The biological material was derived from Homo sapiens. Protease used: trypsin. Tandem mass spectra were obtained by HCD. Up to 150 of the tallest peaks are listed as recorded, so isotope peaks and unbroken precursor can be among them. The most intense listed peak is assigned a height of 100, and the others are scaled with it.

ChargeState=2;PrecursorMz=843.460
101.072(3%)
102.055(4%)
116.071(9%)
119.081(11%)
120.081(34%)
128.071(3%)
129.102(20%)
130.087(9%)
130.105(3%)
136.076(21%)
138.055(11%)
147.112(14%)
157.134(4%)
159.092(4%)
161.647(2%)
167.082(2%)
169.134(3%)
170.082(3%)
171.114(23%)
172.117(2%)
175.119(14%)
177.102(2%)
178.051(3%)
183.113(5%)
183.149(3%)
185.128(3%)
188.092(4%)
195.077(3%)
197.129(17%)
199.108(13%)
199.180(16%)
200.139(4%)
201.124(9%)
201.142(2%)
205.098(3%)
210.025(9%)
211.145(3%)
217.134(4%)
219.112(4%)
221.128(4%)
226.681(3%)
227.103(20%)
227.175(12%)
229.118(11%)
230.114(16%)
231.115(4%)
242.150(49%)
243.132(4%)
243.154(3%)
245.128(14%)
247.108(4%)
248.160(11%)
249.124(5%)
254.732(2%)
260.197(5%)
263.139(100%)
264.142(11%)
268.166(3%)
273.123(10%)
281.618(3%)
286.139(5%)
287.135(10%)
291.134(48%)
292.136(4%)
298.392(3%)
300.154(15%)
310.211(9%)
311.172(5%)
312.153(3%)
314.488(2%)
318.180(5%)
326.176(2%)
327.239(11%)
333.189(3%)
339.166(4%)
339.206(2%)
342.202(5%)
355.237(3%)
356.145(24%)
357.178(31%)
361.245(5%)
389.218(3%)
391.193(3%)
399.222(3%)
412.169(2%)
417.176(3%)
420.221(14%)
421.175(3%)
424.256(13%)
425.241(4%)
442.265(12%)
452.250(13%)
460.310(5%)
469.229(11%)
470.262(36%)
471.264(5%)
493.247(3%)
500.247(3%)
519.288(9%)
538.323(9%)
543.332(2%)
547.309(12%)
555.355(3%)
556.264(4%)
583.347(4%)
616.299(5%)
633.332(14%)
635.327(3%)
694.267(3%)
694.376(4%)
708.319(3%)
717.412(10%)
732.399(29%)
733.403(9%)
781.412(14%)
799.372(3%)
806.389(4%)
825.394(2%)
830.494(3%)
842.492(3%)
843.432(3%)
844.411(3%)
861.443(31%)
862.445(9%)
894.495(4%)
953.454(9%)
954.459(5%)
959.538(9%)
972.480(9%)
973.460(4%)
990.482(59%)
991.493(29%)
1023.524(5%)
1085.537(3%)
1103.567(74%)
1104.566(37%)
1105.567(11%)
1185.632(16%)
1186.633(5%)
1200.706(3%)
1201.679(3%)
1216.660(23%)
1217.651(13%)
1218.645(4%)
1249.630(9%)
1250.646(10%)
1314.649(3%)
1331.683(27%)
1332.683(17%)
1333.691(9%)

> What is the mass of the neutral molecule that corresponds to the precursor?
From (m/z − 1.00728) × 2 we get 1684.905 Da.

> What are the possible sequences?
  LGALDILEEVNVSGTR 0.99

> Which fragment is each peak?
1103.567 [y10]; 990.482 [y9]; 242.150 [b3]; 1104.566 [y10 isotope]; 470.262 [b5]; 357.178 [int(GALD)]; 861.443 [y8]; 991.493 [y9 isotope]; 732.399 [y7]; 1331.683 [y12]; 1216.660 [y11]; 171.114 [b2]; 1332.683 [y12 isotope]; 300.154 [int(ALD)]; 175.119 [y1]; 633.332 [y6]; 420.221 [y4]; 452.250 [b5-18]; 442.265 [a5]; 327.239 [a4]; 1105.567 [y10 2nd isotope]; 519.288 [y5]; 862.445 [y8 isotope]; 972.480 [y9-18]; 1333.691 [y12 2nd isotope]; 733.403 [y7 isotope]; 616.299 [y6-17]; 342.202 [int(LDI)]; 471.264 [b5 isotope]; 583.347 [b6]; 973.460 [y9-17]; 102.055 [E immonium]; 243.154 [b3 isotope]; 555.355 [a6]; 333.189 [y3]; 1314.649 [y12-17]; 355.237 [b4]; 172.117 [b2 isotope]